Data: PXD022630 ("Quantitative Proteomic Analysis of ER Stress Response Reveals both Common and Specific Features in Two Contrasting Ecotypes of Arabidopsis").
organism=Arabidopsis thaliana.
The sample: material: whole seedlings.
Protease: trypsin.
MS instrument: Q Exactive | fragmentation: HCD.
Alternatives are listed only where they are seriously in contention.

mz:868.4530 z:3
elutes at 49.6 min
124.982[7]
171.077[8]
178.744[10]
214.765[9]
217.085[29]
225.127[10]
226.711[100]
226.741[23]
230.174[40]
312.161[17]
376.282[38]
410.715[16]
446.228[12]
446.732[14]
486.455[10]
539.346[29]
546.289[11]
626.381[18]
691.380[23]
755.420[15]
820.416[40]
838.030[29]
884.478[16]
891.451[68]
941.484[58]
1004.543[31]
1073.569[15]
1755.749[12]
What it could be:
1) (+229.16)-QAFDEAISELDTLGEESYK(+229.16) [firm, 99%]
Modified residues: a TMT 6/10/11-plex tag on the N-terminus and a TMT 6/10/11-plex tag on K19; Theoretical neutral mass: 2602.3056 Da; Precursor error: +12.1 ppm; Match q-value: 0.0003; Precursor neutral mass: 2602.337 Da
Fragment assignments:
124.982[7] none
171.077[8] none
178.744[10] none
214.765[9] none
217.085[29] int(SE)
225.127[10] none
226.711[100] none
226.741[23] none
230.174[40] intact tag
312.161[17] none
376.282[38] y1
410.715[16] none
446.228[12] none
446.732[14] none
486.455[10] none
539.346[29] y2
546.289[11] none
626.381[18] y3
691.380[23] b4
755.420[15] y4
820.416[40] b5
838.030[29] none
884.478[16] y5
891.451[68] b6
941.484[58] y6
1004.543[31] b7
1073.569[15] b8-H2O
1755.749[12] none